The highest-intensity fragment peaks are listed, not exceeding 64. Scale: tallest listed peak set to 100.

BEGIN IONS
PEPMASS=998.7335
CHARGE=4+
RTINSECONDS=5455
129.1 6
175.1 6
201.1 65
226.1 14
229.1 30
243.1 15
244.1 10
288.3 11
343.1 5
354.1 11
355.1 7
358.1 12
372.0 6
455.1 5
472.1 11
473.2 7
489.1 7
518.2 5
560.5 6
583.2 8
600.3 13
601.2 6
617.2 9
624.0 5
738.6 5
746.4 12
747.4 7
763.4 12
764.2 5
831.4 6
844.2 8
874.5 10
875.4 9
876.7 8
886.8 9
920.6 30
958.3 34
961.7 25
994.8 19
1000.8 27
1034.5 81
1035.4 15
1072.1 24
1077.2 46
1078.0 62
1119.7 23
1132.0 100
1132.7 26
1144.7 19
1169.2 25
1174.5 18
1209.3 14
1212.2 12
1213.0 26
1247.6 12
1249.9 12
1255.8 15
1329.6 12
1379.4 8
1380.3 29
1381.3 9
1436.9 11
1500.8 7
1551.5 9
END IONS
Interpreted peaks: 175.1 y1; 201.1 a2; 229.1 b2; 288.3 y2; 358.1 b3; 455.1 b4-NH3; 472.1 b4; 518.2 y4; 560.5 y10++; 583.2 b5-NH3; 600.3 b5; 601.2 b5 M+1; 617.2 y5; 738.6 y13++; 746.4 y6; 747.4 y6 M+1; 763.4 b6; 764.2 b6 M+1; 886.8 y24+++; 920.6 y25+++; 958.3 y26+++; 961.7 y18++; 1000.8 y27+++; 1034.5 y28+++; 1077.2 y29+++ or b29-H2O+++; 1119.7 y10; 1132.0 y30+++; 1174.5 y31+++; 1247.6 y11; 1329.6 y24++ or y12-NH3
Rank 1: DIENQYETQITQIEHEVSSSGQEVQSSAKEVTQ(+0.98)LR
How sure: fairly high
Runners-up: none
Modifications: deamidation on Q33 | Chemical formula: C166H267N47O67 | Calculated mass: 3990.8930 Da | Precursor error: +3.0 ppm | Share of listed intensity explained: 58% | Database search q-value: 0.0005 | Protein: Keratin, type I cytoskeletal 9 (KRT9, P35527) | Protein's organism: Homo sapiens | Observed mass: 3990.905 Da

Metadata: The sample material stems from Xenopus laevis. Experimental condition: material: egg extract; extract: biotinylated H3.3 N-terminal tail peptide pull-down, streptavidin beads. The protease here was trypsin. The spectra come from Orbitrap Fusion, and fragmentation was by HCD. Fragment tolerance: 0.5 m/z.